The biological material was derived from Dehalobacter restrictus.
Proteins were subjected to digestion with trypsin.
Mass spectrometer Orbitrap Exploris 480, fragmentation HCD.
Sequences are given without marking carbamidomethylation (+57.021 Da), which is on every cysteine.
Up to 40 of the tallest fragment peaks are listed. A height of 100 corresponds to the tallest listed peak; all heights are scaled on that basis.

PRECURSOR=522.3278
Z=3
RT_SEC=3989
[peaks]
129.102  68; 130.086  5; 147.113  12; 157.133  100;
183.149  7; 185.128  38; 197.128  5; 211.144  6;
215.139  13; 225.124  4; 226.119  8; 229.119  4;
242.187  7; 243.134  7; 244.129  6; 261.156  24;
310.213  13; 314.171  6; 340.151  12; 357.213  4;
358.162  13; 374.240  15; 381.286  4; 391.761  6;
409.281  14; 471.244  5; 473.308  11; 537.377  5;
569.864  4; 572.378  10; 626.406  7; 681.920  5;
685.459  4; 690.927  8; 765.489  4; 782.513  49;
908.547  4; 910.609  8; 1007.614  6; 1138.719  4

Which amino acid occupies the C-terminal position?
Residue: lysine (K).

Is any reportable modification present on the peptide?
No reportable modification.

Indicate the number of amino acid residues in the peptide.
14 residues in total.

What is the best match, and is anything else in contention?
ALELDLKPIVVINK, 99%

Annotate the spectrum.
147.113: y1 | 261.156: y2 | 374.240: y3 | 473.308: y4 | 572.378: y5 | 685.459: y6 | 782.513: y7 | 391.761: y7^2 | 910.609: y8 | 1138.719: y10 | 569.864: y10^2 | 626.406: y11^2 | 690.927: y12^2 | 185.128: b2 | 314.171: b3 | 129.102: y1-H2O | 130.086: y1-NH3 | 244.129: y2-NH3 | 357.213: y3-NH3 | 765.489: y7-NH3 | 681.920: y12-H2O^2 | 157.133: a2 | 183.149: int. PI-CO | 211.144: int. PI | 215.139: int. LE-CO | 225.124: int. LE-H2O | 229.119: int. LD | 242.187: int. LK | 243.134: int. LE | 310.213: int. PIV | 340.151: int. ELD-H2O | 358.162: int. ELD | 409.281: int. PIVV | 471.244: int. LELD

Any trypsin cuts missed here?
None present.

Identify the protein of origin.
Large ribosomal subunit assembly factor BipA (typA, A0A857DKS0), residues 117 to 130.

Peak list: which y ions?
y1, y2, y3, y4, y5, y6, y7, y8, y10, y11 and y12.

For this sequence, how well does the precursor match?
The calculated m/z equals 522.3273; accordingly, the error equals +1.0 ppm.